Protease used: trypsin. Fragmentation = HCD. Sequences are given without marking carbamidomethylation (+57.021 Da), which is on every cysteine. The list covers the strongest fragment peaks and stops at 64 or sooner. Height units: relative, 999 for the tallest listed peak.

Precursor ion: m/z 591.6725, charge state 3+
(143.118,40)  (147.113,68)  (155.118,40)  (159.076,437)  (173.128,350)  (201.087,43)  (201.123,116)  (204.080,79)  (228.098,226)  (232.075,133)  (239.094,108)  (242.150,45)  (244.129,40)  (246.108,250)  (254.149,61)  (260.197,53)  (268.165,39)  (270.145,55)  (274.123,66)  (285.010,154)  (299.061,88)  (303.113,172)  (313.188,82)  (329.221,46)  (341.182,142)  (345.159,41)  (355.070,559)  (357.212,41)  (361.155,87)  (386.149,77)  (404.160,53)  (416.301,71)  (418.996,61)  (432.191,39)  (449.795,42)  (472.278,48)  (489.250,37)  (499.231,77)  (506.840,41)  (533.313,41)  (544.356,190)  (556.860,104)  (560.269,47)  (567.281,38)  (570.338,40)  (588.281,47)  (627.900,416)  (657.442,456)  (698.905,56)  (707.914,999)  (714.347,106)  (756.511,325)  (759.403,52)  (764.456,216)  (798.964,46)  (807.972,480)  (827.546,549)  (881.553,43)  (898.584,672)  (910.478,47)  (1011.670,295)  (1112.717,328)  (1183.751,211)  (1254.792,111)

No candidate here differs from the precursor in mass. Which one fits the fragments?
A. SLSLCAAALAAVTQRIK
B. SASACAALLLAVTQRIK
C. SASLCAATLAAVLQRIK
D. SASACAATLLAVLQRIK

Choose C, SASLCAATLAAVLQRIK. b and y ions matched: 5 for A, 8 for B, 21 for C and 12 for D.

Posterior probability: 99%
Matched peaks: y1 +K 147.113; y2 +I 260.197; y3 +R 416.301; y4 +Q 544.356; y5 +L 657.442; y5²⁺ 329.221; y6 +V 756.511; y7 +A 827.546; y8 +A 898.584; y8²⁺ 449.795; y9 +L 1011.670; y10 +T 1112.717; y10²⁺ 556.860; y11 +A 1183.751; y12 +A 1254.792; y12²⁺ 627.900; y13²⁺ +C 707.914; y14²⁺ +L 764.456; y15²⁺ +S 807.972; b2 +SA 159.076; b3 +S 246.108; y8-NH3 881.553; y13-H2O²⁺ 698.905; y15-H2O²⁺ 798.964; b3-H2O 228.098; b4-H2O 341.182; internal SL-CO 173.128; internal SL 201.123; internal CA-CO 204.080; internal CA 232.075; internal LQ 242.150; internal AAT 244.129; internal LC 274.123; internal CAA 303.113; internal LCA 345.159; internal AATL 357.212; internal SLC 361.155; internal CAAT 404.160; internal ASLC 432.191